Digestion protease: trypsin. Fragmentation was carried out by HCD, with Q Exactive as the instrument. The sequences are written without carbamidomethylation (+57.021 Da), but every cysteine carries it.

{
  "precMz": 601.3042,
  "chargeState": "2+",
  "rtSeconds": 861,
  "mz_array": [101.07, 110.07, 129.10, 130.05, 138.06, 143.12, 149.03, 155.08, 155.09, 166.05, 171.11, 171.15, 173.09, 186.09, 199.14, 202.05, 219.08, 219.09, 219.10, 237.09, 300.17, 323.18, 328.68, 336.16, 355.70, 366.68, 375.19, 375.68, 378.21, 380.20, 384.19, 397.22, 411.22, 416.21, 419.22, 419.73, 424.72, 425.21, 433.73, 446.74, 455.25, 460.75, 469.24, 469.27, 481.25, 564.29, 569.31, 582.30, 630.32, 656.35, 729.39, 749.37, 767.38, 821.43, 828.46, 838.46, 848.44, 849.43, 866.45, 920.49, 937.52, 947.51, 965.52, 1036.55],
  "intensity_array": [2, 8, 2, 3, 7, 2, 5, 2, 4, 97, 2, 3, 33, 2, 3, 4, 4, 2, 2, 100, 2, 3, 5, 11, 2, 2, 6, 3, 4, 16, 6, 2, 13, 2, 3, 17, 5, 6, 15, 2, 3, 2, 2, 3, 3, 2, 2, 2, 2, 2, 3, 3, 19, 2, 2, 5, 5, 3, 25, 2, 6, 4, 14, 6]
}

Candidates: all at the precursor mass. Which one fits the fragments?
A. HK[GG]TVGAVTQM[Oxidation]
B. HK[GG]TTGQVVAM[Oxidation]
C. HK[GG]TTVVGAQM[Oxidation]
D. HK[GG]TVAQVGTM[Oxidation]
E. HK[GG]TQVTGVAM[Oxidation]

The answer is B, HK[GG]TTGQVVAM[Oxidation]. Looking at matched b and y ions, we get 4 for A, 12 for B, 5 for C, 4 for D and 9 for E.

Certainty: secure
Assigned peaks: [(101.07, "imm Q"), (110.07, "imm H"), (143.12, "VA-CO internal"), (166.05, "y1"), (171.11, "VA internal"), (171.15, "VV-CO internal"), (173.09, "y2-CH4SO"), (186.09, "GQ internal"), (199.14, "VV internal"), (219.08, "y2-H2O"), (237.09, "y2"), (336.16, "y3"), (375.19, "b6-H2O++"), (375.68, "b6-NH3++"), (380.20, "b2"), (384.19, "b6++"), (424.72, "b7-H2O++"), (425.21, "b7-NH3++"), (433.73, "b7++"), (481.25, "b3"), (564.29, "b4-H2O"), (569.31, "precursor-CH4SO++"), (582.30, "b4"), (749.37, "b6-H2O"), (767.38, "b6"), (838.46, "a7"), (848.44, "b7-H2O"), (849.43, "b7-NH3"), (866.45, "b7"), (937.52, "a8"), (947.51, "b8-H2O"), (965.52, "b8"), (1036.55, "b9")]